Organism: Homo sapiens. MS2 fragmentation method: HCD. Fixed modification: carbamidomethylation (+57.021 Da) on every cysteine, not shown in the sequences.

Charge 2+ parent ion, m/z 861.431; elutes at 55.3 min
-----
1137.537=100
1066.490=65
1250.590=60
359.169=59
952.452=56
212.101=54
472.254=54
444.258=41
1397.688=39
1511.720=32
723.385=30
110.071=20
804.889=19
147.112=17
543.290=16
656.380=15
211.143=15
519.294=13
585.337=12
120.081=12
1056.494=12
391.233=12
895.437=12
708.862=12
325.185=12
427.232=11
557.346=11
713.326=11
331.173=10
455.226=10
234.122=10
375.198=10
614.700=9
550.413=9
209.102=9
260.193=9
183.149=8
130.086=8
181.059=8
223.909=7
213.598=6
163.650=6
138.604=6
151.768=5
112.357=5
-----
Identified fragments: 120.081 [immonium F], 130.086 [y1-NH3], 147.112 [y1], 183.149 [a2], 211.143 [b2], 212.101 [int(PN)], 260.193 [y2], 325.185 [b3], 359.169 [int(PNF)], 375.198 [int(NFL)], 391.233 [y3], 444.258 [a4], 455.226 [b4-NH3], 472.254 [b4], 519.294 [y4], 543.290 [int(PNFLA)], 585.337 [b5], 656.380 [b6], 723.385 [y6], 804.889 [y15 2+], 895.437 [y8], 952.452 [y9], 1056.494 [b11], 1066.490 [y10], 1137.537 [y11], 1250.590 [y12], 1397.688 [y13], 1511.720 [y14]
ID: LPNFLANGGDGFQMIK
Match confidence: 90%
Modifications: none | Chemical formula: C78H120N20O22S | Matched intensity: 84% | Species: Homo sapiens | Residues the ladder does not order: G9-D10